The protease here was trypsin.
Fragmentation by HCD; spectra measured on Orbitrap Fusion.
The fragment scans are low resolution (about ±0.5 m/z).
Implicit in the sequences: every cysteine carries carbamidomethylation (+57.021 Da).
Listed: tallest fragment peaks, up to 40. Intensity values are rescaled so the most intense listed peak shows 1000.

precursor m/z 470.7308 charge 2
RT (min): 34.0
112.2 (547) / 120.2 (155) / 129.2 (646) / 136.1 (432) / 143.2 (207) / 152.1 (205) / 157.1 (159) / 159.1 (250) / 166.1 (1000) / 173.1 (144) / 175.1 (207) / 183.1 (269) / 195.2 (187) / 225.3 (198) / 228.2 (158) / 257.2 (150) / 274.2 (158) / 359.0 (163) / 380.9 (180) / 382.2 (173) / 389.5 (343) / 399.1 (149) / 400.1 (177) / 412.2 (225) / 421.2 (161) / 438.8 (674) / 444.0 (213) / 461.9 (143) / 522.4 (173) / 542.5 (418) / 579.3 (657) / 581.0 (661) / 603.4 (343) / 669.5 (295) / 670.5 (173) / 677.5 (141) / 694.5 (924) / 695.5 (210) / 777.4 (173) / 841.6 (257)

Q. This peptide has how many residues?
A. It contains 8 residues.

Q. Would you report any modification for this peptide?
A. Yes, it bears oxidation on M2.

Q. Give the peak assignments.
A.
* 175.1 = y1 +R
* 274.2 = y2 +V
* 421.2 = y3 +F
* 522.4 = y4 +T
* 579.3 = y5 +G
* 694.5 = y6 +D
* 841.6 = y7 +M[Oxidation]
* 157.1 = y1-18
* 257.2 = y2-17
* 461.9 = precursor-18(2+)
* 120.2 = immonium F
* 695.5 = y6 M+1

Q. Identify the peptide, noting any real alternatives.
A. {"VM[Oxidation]DGTFVR": "confident, 99%"}

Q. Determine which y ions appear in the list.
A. y1, y2, y3, y4, y5, y6 and y7.

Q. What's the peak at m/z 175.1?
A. Ion: y1. m/z: 175.1. Corresponds to the last residue (R), charge 1+.

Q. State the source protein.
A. Glyceraldehyde-3-phosphate dehydrogenase (gapA, A0A1P8QU99), residues 302 to 309; the same sequence is also encoded elsewhere (other genes: 1).